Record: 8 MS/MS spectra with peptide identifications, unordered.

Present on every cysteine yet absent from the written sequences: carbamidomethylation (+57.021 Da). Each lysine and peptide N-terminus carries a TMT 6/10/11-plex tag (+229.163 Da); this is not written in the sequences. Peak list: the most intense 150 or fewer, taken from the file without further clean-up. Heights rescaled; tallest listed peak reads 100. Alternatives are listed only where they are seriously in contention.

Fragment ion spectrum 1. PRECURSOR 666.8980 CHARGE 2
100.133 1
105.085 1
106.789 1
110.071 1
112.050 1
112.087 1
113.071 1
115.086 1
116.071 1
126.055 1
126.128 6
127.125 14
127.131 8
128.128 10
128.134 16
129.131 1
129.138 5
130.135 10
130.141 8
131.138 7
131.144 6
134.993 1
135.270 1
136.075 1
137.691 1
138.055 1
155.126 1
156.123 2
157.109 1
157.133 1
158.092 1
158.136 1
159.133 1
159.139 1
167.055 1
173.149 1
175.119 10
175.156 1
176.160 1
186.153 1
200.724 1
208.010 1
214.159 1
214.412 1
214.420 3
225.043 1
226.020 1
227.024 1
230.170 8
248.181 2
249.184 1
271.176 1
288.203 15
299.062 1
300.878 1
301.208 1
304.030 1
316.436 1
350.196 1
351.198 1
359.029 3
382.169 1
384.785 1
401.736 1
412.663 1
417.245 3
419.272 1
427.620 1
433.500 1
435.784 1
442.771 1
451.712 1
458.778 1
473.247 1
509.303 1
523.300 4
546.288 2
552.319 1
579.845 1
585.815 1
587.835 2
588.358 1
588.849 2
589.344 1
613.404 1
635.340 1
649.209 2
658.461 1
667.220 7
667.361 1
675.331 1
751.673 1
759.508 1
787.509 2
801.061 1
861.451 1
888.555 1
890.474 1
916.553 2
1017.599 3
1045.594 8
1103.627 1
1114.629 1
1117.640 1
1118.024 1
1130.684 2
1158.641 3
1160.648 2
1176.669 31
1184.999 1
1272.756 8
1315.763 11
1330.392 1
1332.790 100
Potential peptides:
1. AKEEELR: 99%
Matched peaks: Imm-R-NH3 112.09, reporter 126.13, reporter 127.13, reporter 127.13, reporter 128.13, reporter 128.13, reporter 129.13, reporter 129.14, reporter 130.14, reporter 130.14, reporter 131.14, reporter 131.14, y(1)-H2O 157.11, y(1)-NH3 158.09, y(1) 175.12, tag ion 230.17, y(2)-NH3 271.18, y(2) 288.20, b(1) 301.21, y(3) 417.25, b(4)++ 458.78, b(5)++ 523.30, y(4) 546.29, b(6)++ 579.85, b(2) 658.46, y(5) 675.33, a(3) 759.51, b(3) 787.51, a(4) 888.56, b(4) 916.55, a(5) 1017.60, b(5) 1045.59, p 1332.79

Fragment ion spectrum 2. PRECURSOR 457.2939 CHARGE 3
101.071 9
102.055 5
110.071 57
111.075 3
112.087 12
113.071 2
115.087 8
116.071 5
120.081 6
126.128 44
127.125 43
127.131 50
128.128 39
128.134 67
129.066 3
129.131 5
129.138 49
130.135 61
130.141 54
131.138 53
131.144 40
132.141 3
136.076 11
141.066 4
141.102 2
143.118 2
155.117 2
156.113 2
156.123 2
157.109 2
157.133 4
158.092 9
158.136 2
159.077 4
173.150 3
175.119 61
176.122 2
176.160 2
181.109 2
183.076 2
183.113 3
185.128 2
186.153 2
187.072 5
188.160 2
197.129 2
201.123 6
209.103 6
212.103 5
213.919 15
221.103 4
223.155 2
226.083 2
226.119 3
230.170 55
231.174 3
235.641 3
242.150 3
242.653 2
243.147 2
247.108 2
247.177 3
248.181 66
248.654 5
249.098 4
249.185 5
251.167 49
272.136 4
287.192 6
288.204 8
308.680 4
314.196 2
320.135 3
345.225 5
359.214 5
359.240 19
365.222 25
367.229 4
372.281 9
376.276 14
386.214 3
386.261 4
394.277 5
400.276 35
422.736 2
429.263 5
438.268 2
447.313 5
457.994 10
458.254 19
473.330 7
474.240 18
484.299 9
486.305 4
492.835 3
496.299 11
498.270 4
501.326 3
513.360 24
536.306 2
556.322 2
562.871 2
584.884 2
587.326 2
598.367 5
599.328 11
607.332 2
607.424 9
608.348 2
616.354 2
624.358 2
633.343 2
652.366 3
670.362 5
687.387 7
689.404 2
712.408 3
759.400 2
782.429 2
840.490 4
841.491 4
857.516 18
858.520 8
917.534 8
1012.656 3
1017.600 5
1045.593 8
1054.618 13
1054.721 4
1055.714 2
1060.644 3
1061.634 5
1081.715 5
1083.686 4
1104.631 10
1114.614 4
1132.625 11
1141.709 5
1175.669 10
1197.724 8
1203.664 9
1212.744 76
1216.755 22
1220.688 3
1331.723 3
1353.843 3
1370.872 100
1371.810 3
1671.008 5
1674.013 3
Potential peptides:
1. GIIPNKNR: 90%
Matched peaks: Imm-R-NH3 112.09, reporter 126.13, reporter 127.13, reporter 127.13, reporter 128.13, reporter 128.13, reporter 129.13, reporter 129.14, reporter 130.14, reporter 130.14, reporter 131.14, reporter 131.14, reporter M+1 132.14, y(1)-H2O 157.11, y(1)-NH3 158.09, y(1) 175.12, y(1) M+1 176.12, tag ion 230.17, tag ion M+1 231.17, y(2)-NH3 272.14, b(1) 287.19, a(2) 372.28, b(2) 400.28, y(5)++ 429.26, b(3) 513.36, y(5)-NH3 840.49, y(5)-NH3 M+1 841.49, y(5) 857.52, y(5) M+1 858.52, b(6) 1081.72, y(7) 1083.69

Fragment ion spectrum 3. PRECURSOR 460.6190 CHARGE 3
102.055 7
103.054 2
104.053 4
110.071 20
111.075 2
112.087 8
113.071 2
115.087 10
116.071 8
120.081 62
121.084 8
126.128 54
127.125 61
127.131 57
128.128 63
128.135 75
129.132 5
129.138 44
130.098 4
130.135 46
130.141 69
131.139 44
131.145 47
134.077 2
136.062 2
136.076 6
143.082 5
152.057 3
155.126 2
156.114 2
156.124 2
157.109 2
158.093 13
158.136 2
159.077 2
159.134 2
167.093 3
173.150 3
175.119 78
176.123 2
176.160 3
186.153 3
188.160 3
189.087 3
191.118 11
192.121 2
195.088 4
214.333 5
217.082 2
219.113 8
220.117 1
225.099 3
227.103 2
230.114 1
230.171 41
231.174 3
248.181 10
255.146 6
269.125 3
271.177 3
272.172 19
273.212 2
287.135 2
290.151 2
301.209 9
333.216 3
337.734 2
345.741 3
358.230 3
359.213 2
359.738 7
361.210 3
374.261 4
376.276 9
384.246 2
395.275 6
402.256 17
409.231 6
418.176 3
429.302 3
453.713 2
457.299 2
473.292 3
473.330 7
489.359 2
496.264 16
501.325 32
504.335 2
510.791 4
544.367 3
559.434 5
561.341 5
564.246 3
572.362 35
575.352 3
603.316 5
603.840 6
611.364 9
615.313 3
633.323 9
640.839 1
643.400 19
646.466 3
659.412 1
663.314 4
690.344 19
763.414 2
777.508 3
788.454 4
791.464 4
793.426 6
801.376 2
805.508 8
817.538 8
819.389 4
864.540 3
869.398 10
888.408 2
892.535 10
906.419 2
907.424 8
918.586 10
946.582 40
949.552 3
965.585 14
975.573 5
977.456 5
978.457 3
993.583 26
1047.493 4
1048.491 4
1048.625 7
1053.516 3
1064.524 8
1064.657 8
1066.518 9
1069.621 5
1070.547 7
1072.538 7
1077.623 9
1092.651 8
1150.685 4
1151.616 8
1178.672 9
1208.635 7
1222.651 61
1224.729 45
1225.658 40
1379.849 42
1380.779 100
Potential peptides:
1. KSMSTVIR: 90%
Matched peaks: Imm-M 104.05, Imm-R-NH3 112.09, reporter 126.13, reporter 127.13, reporter 127.13, reporter 128.13, reporter 128.14, reporter 129.13, reporter 129.14, reporter 130.14, reporter 130.14, reporter 131.14, reporter 131.15, y(1)-H2O 157.11, y(1)-NH3 158.09, y(1) 175.12, y(1) M+1 176.12, tag ion 230.17, tag ion M+1 231.17, y(2)-NH3 271.18, b(2)++ 337.73, a(1) 559.43, y(5) 575.35, a(2) 646.47, a(3) 777.51, y(7) 793.43, b(3) 805.51, a(4) 864.54, b(4) 892.54, a(5) 965.59, b(5)-H2O 975.57, b(5) 993.58, a(6) 1064.66, b(6) 1092.65, p 1379.85

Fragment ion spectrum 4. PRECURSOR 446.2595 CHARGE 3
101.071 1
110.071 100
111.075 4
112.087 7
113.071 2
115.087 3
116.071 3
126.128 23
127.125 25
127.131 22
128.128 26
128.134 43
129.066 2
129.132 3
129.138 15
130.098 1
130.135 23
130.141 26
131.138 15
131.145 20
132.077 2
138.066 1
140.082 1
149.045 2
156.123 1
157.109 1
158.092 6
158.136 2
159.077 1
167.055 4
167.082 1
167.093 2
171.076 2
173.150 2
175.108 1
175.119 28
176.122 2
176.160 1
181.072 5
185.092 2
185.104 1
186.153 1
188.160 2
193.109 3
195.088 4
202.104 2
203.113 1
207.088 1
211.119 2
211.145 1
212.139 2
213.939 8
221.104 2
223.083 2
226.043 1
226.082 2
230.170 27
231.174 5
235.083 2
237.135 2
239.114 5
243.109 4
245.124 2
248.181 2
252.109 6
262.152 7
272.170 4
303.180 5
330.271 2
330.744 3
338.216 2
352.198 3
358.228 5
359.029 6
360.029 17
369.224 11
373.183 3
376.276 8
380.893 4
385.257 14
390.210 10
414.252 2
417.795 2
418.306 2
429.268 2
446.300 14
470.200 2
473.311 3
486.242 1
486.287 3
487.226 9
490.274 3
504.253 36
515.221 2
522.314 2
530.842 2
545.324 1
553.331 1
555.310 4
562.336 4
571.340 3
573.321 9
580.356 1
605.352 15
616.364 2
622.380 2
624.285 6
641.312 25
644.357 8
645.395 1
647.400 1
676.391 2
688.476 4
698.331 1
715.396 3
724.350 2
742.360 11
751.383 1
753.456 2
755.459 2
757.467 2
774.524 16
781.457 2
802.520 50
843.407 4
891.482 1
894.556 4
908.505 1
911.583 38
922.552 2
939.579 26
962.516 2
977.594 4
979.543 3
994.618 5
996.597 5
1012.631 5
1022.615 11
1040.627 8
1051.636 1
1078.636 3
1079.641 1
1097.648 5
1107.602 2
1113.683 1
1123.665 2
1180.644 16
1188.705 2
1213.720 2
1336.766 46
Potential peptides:
1. QAGSAAPRPPR: 90%
Matched peaks: Imm-Q 101.07, Imm-R-NH3 112.09, reporter 126.13, reporter 127.13, reporter 127.13, reporter 128.13, reporter 128.13, reporter 129.13, reporter 129.14, reporter 130.14, reporter 130.14, reporter 131.14, reporter 131.15, y(1)-H2O 157.11, y(1)-NH3 158.09, y(1) 175.12, y(1) M+1 176.12, tag ion 230.17, tag ion M+1 231.17, y(2) 272.17, y(5)-NH3++ 303.18, y(3)-NH3 352.20, b(1) 358.23, y(3) 369.22, b(2) 429.27, b(3) 486.29, y(10)++ 490.27, a(4) 545.32, b(4)-H2O 555.31, b(4) 573.32, y(5)-NH3 605.35, a(5) 616.36, y(5) 622.38, b(5) 644.36, y(6)-NH3 676.39, b(6) 715.40, y(9)-NH3 891.48, y(9) 908.51, y(10)-NH3 962.52, y(10) 979.54, p 1336.77

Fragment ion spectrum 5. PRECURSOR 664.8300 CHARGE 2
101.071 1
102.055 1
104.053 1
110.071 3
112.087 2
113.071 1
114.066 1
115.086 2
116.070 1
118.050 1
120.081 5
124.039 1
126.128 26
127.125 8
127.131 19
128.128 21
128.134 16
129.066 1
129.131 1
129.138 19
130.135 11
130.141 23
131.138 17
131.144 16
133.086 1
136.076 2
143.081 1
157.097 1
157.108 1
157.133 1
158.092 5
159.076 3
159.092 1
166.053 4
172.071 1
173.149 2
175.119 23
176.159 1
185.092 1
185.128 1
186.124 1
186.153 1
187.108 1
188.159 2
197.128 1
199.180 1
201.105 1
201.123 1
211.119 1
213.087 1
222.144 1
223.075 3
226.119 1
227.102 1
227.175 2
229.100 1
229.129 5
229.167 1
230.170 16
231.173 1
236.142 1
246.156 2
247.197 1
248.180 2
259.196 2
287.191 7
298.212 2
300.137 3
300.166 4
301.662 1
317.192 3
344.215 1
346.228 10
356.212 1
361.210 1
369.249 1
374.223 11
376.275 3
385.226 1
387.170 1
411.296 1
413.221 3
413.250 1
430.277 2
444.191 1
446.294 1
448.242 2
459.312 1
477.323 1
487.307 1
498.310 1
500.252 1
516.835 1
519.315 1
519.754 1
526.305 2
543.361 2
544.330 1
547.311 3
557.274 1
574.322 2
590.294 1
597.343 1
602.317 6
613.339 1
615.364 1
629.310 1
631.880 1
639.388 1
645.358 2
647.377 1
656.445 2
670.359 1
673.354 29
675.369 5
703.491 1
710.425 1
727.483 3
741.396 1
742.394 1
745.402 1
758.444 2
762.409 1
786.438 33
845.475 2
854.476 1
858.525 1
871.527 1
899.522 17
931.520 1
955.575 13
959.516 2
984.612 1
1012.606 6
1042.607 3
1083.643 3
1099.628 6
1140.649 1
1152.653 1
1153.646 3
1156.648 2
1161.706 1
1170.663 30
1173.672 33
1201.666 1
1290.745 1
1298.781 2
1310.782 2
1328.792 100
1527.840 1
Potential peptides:
1. MSVQLGNFGM[Oxidation]: 90%
Matched peaks: Imm-Q 101.07, y(1)-CH4SO 102.06, Imm-M 104.05, Imm-F 120.08, reporter 126.13, reporter 127.13, reporter 127.13, reporter 128.13, reporter 128.13, reporter 129.13, reporter 129.14, reporter 130.14, reporter 130.14, reporter 131.14, reporter 131.14, y(2)-CH4SO 159.08, y(1) 166.05, y(2) 223.08, tag ion 230.17, tag ion M+1 231.17, b(1) 361.21, b(2) 448.24, a(3) 519.32, b(3) 547.31, y(6)-CH4SO 590.29, a(4) 647.38, b(4) 675.37, b(6) 845.48, a(7) 931.52, b(7) 959.52

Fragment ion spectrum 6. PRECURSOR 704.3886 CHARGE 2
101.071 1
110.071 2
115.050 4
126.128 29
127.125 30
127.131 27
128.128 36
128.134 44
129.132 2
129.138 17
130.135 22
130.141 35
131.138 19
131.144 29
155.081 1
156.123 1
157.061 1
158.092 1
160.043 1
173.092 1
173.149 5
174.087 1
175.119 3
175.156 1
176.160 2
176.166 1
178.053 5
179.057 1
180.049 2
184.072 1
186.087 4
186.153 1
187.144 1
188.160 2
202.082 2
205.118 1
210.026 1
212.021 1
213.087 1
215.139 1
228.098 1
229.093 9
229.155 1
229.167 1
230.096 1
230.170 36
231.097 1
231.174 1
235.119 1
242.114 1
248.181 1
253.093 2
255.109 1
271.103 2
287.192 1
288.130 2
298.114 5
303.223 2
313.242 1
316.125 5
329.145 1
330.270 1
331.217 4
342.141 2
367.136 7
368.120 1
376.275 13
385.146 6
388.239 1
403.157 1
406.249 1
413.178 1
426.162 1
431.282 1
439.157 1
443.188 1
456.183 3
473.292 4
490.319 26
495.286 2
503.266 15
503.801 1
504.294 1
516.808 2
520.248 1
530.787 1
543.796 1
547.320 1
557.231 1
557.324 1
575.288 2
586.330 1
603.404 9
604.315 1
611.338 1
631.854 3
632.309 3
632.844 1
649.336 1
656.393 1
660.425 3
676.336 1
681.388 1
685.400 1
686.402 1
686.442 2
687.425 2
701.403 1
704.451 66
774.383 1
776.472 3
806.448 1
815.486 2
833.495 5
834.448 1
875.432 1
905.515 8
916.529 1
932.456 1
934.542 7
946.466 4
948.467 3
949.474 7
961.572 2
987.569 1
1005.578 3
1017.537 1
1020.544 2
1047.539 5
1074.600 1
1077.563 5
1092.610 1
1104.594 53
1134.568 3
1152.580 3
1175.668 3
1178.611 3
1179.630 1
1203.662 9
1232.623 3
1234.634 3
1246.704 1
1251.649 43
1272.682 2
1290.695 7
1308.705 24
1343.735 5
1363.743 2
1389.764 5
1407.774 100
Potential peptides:
1. TGDEKDVSV: 99%
Matched peaks: reporter 126.13, reporter 127.13, reporter 127.13, reporter 128.13, reporter 128.13, reporter 129.13, reporter 129.14, reporter 130.14, reporter 130.14, reporter 131.14, reporter 131.14, y(2) 205.12, tag ion 230.17, tag ion M+1 231.17, a(1) 303.22, b(1) 331.22, b(2) 388.24, b(5)++ 495.29, b(3) 503.27, b(6)-H2O++ 543.80, a(4) 604.32, b(4) 632.31, int. EKDV 701.40, y(5) 776.47, y(6) 905.52, y(7) 1020.54, y(8) 1077.56, b(6) 1104.59, a(7) 1175.67, b(7) 1203.66, b(8)-H2O 1272.68, b(8) 1290.70, p 1407.77

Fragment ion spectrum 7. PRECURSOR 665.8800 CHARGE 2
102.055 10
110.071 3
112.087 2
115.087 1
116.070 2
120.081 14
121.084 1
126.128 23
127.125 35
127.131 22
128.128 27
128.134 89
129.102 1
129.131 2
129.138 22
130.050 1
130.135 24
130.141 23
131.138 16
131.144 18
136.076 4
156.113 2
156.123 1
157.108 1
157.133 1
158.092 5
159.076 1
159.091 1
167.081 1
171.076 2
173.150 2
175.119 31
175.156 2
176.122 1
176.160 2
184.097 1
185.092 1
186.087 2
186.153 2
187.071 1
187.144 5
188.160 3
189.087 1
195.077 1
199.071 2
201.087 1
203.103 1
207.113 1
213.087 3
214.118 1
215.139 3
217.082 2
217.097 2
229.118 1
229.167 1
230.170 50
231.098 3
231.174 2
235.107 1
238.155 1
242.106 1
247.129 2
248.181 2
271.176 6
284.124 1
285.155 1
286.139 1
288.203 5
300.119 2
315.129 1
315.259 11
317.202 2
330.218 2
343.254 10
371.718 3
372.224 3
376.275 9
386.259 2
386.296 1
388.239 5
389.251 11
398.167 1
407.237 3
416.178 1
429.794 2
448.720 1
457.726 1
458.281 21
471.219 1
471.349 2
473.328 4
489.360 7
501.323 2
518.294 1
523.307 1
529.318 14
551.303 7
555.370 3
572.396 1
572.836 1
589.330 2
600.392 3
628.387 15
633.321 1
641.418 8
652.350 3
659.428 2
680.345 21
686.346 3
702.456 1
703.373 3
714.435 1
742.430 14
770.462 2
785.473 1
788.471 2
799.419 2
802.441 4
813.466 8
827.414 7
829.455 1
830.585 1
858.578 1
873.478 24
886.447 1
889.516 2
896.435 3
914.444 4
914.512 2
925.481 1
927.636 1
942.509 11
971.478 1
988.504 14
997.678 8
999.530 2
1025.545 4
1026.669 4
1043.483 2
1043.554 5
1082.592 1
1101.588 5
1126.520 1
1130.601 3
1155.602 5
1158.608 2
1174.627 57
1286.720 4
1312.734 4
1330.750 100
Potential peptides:
1. IDAVNAETIR: 99%
Matched peaks: Imm-E 102.06, Imm-R-NH3 112.09, reporter 126.13, reporter 127.13, reporter 127.13, reporter 128.13, reporter 128.13, reporter 129.13, reporter 129.14, reporter 130.14, reporter 130.14, reporter 131.14, reporter 131.14, y(1)-H2O 157.11, y(1)-NH3 158.09, y(1) 175.12, y(1) M+1 176.12, tag ion 230.17, tag ion M+1 231.17, y(2)-NH3 271.18, int. AVN 285.16, int. DAV 286.14, y(2) 288.20, int. NAE 315.13, a(1) 315.26, b(1) 343.25, y(3)-NH3 372.22, y(3) 389.25, int. NAET 416.18, b(2) 458.28, a(3) 501.32, y(4) 518.29, b(3) 529.32, y(5) 589.33, a(4) 600.39, b(4) 628.39, y(6)-NH3 686.35, y(6) 703.37, a(5) 714.44, b(5) 742.43, a(6) 785.47, y(7) 802.44, b(6) 813.47, y(8) 873.48, a(7) 914.51, b(7)-NH3 925.48, b(7) 942.51, y(9)-NH3 971.48, y(9) 988.50, b(8)-H2O 1025.55, b(8) 1043.55, p 1330.75

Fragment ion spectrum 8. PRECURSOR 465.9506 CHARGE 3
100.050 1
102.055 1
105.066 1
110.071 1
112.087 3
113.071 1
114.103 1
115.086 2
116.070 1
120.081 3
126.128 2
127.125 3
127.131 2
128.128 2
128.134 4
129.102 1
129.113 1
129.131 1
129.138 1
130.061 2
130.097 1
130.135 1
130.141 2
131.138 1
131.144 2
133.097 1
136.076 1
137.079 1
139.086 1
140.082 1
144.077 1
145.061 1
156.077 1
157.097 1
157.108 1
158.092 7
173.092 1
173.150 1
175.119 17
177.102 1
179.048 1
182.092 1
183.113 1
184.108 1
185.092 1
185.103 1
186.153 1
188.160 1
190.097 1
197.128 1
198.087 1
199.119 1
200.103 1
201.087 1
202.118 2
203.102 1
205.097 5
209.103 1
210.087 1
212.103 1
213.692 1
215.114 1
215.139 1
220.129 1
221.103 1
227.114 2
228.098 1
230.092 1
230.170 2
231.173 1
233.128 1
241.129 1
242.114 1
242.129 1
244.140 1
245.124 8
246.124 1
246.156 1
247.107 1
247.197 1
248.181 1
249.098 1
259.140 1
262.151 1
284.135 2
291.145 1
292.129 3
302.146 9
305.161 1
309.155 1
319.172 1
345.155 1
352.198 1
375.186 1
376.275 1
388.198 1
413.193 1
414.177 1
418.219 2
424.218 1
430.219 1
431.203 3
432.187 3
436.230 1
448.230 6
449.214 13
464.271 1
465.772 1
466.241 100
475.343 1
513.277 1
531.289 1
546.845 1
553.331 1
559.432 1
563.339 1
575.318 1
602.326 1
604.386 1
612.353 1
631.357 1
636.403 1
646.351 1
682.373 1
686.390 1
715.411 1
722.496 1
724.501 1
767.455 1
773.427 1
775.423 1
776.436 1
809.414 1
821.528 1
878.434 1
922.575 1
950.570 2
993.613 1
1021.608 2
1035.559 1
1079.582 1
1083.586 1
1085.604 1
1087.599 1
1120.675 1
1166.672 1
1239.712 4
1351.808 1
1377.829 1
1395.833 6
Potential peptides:
1. KYAEAVTR: 99%
Matched peaks: Imm-E 102.06, Imm-R-NH3 112.09, reporter 126.13, reporter 127.13, reporter 127.13, reporter 128.13, reporter 128.13, Imm-R 129.11, reporter 129.13, reporter 129.14, reporter 130.14, reporter 130.14, reporter 131.14, reporter 131.14, Imm-Y 136.08, Imm-Y M+1 137.08, y(1)-H2O 157.11, y(1)-NH3 158.09, y(1) 175.12, tag ion 230.17, tag ion M+1 231.17, y(2)-NH3 259.14, a(1) 559.43, y(5) 575.32, y(6) 646.35, a(2) 722.50, y(7) 809.41, b(3) 821.53, a(4) 922.58, b(4) 950.57, a(5) 993.61, b(5) 1021.61, b(6) 1120.68, p 1395.83

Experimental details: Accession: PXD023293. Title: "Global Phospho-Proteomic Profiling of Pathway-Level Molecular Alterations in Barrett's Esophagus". Organism: Homo sapiens. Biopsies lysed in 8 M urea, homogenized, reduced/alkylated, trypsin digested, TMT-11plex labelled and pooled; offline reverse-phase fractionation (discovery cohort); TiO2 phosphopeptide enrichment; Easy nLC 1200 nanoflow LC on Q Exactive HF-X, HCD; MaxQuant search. Enzyme used for proteolysis: trypsin. Instrument for these spectra: Q Exactive HF-X. Multiply charged fragments may be listed at their singly charged m/z, since the data were charge-deconvoluted.